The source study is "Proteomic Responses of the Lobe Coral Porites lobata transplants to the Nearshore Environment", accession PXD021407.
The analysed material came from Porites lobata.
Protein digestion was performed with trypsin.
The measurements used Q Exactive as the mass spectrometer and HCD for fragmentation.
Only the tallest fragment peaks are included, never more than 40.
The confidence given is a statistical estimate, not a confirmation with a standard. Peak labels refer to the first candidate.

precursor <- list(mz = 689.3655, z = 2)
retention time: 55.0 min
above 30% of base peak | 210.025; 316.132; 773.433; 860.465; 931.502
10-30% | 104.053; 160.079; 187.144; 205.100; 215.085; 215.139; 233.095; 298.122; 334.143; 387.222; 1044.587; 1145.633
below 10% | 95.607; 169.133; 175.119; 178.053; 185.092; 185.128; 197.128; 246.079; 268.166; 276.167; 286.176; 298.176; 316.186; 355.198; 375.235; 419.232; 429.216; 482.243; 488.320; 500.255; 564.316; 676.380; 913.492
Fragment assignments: 175.12 is y(1) +R; 276.17 is y(2) +T; 375.24 is y(3) +V; 488.32 is y(4) +I; 676.38 is y(6) +GM; 773.43 is y(7) +P; 387.22 is y(7)^2; 860.47 is y(8) +S; 931.50 is y(9) +A; 1044.59 is y(10) +L; 1145.63 is y(11) +T; 233.10 is b(2) +MT; 334.14 is b(3) +T; 913.49 is y(9)-H2O; 564.32 is y(11)-H2O^2; 215.09 is b(2)-H2O; 316.13 is b(3)-H2O; 429.22 is b(4)-H2O; 500.26 is b(5)-H2O; 205.10 is a(2); 185.09 is SP internal; 185.13 is LA internal; 187.14 is TL-CO internal; 197.13 is TL-H2O internal; 215.14 is TL internal; 268.17 is TLA-H2O internal; 286.18 is TLA internal; 298.18 is TTL-H2O internal; 316.19 is TTL internal; 104.05 is imm(M)
Putative peptide: MTTLASPGMIVTR
Confidence: 99%
Other possibilities: none
Modified residues: none; Chemical formula: C58H104N16O18S2; Theoretical neutral mass: 1376.7156 Da; Precursor error: +0.6 ppm; Neutral mass: 1376.716 Da; Order taken from the database: M1-T2, G8-M9